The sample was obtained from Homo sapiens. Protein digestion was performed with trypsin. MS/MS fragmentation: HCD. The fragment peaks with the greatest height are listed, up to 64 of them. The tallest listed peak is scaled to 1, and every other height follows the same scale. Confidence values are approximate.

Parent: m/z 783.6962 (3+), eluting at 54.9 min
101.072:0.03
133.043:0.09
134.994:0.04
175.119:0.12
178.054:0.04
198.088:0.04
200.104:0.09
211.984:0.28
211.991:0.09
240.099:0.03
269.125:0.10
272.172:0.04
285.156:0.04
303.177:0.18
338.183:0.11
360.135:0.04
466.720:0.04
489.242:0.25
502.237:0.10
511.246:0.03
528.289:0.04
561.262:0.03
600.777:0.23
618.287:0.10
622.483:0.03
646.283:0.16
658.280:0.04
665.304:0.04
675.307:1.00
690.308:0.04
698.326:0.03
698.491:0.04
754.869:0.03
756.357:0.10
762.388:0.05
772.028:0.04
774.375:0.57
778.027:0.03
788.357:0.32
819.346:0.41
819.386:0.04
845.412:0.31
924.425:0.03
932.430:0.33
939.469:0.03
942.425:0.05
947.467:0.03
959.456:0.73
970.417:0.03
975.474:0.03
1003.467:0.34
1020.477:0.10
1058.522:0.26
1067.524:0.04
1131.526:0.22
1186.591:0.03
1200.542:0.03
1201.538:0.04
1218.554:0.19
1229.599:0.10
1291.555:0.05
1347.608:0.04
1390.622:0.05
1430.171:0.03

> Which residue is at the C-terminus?
Arginine, written R.

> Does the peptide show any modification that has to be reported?
Yes. Modification list: oxidation on M2 and carbamidomethylation on C10.

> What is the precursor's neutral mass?
The calculation (m/z − 1.00728) × 3 returns 2348.067 Da.

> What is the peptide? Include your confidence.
{"RM(+15.99)AWEEIAQC(+57.02)VNAVGEGEQR": 0.99}

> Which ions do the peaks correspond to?
101.072 imm. Q, 133.043 imm. C(cam), 175.119 y1, 200.104 int. AQ, 285.156 int. VNA, 303.177 y2, 360.135 int. AQC(+57.02), 466.720 b7++, 489.242 y4, 502.237 b8++, 561.262 b4, 600.777 y11-H2O++, 618.287 y5, 646.283 b10++, 658.280 y6-NH3, 675.307 y6, 690.308 b5, 774.375 y7, 778.027 precursor-NH3+++, 788.357 b13++, 819.346 b6, 845.412 y8, 932.430 b7, 939.469 b8-CH4SO, 942.425 y9-NH3, 959.456 y9, 975.474 a8, 1003.467 b8, 1058.522 y10, 1067.524 b9-CH4SO, 1131.526 b9, 1200.542 y11-H2O, 1201.538 y11-NH3, 1218.554 y11, 1291.555 b10, 1390.622 b11

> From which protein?
Myb/SANT-like DNA-binding domain-containing protein 4 (MSANTD4, Q8NCY6), residues 45 to 64.

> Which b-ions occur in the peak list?
b4, b5, b6, b7, b8, b9, b10, b11 and b13.